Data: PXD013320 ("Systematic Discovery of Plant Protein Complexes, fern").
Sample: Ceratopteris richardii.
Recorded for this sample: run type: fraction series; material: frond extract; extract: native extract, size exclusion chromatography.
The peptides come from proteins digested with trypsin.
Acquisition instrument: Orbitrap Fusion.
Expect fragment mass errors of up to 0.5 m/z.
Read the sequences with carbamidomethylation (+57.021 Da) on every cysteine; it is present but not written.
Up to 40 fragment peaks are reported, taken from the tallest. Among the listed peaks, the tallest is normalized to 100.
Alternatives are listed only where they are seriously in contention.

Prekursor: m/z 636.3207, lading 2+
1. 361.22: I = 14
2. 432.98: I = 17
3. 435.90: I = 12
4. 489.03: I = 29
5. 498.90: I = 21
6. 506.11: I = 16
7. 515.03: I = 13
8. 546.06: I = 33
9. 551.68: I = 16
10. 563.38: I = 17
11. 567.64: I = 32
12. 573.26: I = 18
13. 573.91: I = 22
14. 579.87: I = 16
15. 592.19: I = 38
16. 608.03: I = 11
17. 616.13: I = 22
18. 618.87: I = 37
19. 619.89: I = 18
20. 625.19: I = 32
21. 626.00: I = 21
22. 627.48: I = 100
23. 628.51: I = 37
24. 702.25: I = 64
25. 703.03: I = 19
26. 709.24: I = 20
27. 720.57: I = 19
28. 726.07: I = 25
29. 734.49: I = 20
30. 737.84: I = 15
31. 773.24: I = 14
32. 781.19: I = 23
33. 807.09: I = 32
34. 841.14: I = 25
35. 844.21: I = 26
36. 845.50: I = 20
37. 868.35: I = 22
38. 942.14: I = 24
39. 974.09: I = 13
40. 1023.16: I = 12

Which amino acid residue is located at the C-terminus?
Arginine, written R.

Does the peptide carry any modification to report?
No, there is none to report.

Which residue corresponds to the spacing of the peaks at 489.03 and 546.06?
The step is 57.03; glycine (G) has residue mass 57.02 and matches it.

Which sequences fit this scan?
- AEQVAQVGQGER | secure

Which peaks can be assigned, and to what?
- y3, 361.22
- y4, 489.03
- b5, 498.90
- y5, 546.06
- prec-H2O++, 627.48
- b7-NH3, 709.24
- b7, 726.07
- y7, 773.24
- y8, 844.21

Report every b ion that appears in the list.
b5 and b7.

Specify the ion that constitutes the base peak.
Ion prec-H2O++ is the peak at m/z 627.48: the whole peptide after loss of water.

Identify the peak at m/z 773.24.
The peak at m/z 773.24 is assigned to y7, which represents the last 7 residues (QVGQGER), charge 1+.